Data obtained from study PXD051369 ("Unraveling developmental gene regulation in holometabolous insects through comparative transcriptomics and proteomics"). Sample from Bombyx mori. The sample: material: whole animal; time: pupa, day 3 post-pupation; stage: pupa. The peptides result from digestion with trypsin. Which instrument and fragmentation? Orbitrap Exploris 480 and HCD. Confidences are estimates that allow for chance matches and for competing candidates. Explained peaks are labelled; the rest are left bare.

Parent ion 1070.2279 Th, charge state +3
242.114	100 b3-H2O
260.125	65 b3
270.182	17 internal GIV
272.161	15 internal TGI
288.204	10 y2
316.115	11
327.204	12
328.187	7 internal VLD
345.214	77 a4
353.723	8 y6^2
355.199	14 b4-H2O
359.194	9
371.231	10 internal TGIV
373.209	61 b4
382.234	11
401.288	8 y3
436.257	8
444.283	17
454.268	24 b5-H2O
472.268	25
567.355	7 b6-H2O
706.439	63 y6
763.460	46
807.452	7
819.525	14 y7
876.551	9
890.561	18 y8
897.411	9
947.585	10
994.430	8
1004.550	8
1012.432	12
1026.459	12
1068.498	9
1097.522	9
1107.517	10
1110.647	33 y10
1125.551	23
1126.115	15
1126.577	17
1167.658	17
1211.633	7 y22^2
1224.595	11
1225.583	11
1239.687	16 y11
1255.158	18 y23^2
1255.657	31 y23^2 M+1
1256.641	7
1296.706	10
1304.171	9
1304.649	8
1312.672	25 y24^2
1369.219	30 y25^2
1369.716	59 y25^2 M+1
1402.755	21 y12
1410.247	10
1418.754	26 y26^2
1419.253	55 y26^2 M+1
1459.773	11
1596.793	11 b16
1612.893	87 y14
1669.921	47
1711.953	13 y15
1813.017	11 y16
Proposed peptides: {"TTGIVLDSGDGVSH(+57.02)TVPIYEGYALPHAILR": 0.60, "TTGIVLDSGD(+57.02)GVSHTVPIYEGYALPHAILR": 0.10}
Localization is not certain.